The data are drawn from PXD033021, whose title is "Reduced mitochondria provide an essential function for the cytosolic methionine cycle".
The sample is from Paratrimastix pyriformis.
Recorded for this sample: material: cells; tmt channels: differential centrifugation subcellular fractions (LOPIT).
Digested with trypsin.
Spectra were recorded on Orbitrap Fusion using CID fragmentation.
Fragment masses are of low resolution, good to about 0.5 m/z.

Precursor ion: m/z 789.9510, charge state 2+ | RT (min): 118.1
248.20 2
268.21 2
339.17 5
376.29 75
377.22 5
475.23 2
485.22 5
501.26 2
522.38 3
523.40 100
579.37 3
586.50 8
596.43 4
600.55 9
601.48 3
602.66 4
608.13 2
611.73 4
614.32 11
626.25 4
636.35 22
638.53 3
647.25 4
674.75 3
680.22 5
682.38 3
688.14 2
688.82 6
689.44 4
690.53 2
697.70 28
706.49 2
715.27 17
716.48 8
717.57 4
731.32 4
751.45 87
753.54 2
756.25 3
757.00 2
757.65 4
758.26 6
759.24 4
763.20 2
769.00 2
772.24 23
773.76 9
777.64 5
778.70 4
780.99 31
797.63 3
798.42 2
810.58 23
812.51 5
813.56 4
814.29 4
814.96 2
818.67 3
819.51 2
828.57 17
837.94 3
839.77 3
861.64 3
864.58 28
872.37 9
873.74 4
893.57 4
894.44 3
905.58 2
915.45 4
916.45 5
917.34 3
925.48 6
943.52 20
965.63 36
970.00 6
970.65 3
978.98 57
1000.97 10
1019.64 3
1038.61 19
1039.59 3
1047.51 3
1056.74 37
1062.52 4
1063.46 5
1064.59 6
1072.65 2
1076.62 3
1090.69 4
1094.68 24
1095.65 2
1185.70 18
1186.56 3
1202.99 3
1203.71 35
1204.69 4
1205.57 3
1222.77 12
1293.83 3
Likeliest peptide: AITAQETIDLFK(tmt), 0.99
Formula: C69[13C]4H120N15[15N]O22
Bonds covered: 9 of 11
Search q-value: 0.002
Protein's organism: Paratrimastix pyriformis
Order not fixed by the main ion series: A1-T3
Matched peaks: 268.21 -> b3-H2O | 339.17 -> b4-H2O | 376.29 -> y1 | 377.22 -> y1 isotope | 485.22 -> b5 | 523.40 -> y2 | 596.43 -> b6-H2O | 614.32 -> b6 | 636.35 -> y3 | 715.27 -> b7 | 751.45 -> y4 | 780.99 -> parent-H2O^2+ | 810.58 -> b8-H2O | 828.57 -> b8 | 864.58 -> y5 | 925.48 -> b9-H2O | 943.52 -> b9 | 965.63 -> y6 | 1038.61 -> b10-H2O | 1056.74 -> b10 | 1076.62 -> y7-H2O | 1094.68 -> y7 | 1095.65 -> y7 isotope | 1185.70 -> b11-H2O | 1203.71 -> b11 | 1222.77 -> y8 | 1293.83 -> y9